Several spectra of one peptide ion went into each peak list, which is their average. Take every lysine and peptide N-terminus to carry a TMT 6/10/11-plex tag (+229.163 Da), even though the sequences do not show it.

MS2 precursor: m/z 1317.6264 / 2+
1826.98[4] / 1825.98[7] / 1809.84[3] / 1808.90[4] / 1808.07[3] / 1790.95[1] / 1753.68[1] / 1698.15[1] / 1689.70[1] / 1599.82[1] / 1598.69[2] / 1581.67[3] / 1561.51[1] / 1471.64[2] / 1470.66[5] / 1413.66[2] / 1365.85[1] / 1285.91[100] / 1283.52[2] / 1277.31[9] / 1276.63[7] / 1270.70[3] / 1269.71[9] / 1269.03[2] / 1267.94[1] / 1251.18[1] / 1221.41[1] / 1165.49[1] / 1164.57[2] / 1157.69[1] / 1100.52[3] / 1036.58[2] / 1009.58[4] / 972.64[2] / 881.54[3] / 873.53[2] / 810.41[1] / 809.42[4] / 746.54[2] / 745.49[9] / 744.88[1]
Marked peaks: 881.54: y9, 1009.58: y11 +GA, 1269.71: y13 +PY, 1470.66: y16 +GGS, 1825.98: y19 +QVQ, 809.42: b5, 1164.57: b8 +QVQ, 1581.67: y17-NH3, 1808.90: y19-NH3, 810.41: b5 isotope, 1165.49: b8 isotope, 1270.70: y13 isotope, 1471.64: y16 isotope, 1809.84: y19-NH3 isotope, 1826.98: y19 isotope
Candidate: LFGM[Oxidation]DQVQGGSPYGAGTFAADGSR [90%]
Theoretical neutral mass: 2633.2383 Da
Matched intensity: 25%
Bond coverage: 5 of 23
Stretches of unproven order: L1-D5, Q6-Q8, G9-S11, P12-Y13, G14-A15, G16-R24

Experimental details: Biological source: Zea mays. Fragmentation used: CID. MS2 resolution: low (0.5 m/z tolerance).